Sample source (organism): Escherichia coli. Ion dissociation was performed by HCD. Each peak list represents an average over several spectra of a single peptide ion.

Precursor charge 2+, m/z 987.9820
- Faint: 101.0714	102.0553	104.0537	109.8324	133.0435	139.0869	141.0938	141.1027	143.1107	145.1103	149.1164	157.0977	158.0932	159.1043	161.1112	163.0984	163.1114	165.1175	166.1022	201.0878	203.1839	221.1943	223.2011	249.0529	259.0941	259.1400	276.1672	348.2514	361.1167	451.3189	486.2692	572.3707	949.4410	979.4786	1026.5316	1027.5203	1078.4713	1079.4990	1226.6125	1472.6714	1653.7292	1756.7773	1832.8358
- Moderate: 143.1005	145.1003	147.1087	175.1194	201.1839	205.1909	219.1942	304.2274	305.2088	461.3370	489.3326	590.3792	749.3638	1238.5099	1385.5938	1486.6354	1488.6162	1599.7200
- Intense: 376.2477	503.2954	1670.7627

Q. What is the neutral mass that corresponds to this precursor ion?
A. Evaluating 2 × (m/z − 1.00728) gives 1973.949 Da.

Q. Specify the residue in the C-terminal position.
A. Arginine, written R.

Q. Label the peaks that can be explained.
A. 376.25: b1, 503.30: y4, 489.33: b2, 175.12: y1, 1486.64: y12, 1599.72: y13, 1385.59: y11, 305.21: whole tag, 749.36: y6, 1238.51: y10, 590.38: b3, 461.34: a2, 348.25: a1, 949.44: y8, 572.37: b3-H2O, 1078.47: y9, 1226.61: b8, 276.17: y2, 979.48: prec-NH3++, 158.09: y1-NH3, 486.27: y4-NH3, 259.14: y2-NH3, 1026.53: b6, 1472.67: b10, 361.12: internal-C[Carbamidomethyl]EA, 104.05: imm(M), 133.04: imm(C(cam)), 1027.52: b6 iso1, 201.09: internal-EA, 102.06: imm(E)

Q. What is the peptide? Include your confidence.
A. [iTRAQ8plex]-ALTFC[Carbamidomethyl]EAEMDNLTR
Conf.: 0.99

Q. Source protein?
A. Chromosome partition protein MukB (mukB, P22523), residues 1081 to 1094.

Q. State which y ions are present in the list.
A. y1, y2, y4, y6, y8, y9, y10, y11, y12 and y13.

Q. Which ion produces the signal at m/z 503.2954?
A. At m/z 503.2954 the ion is y4, which denotes the last 4 residues (NLTR), charge 1+.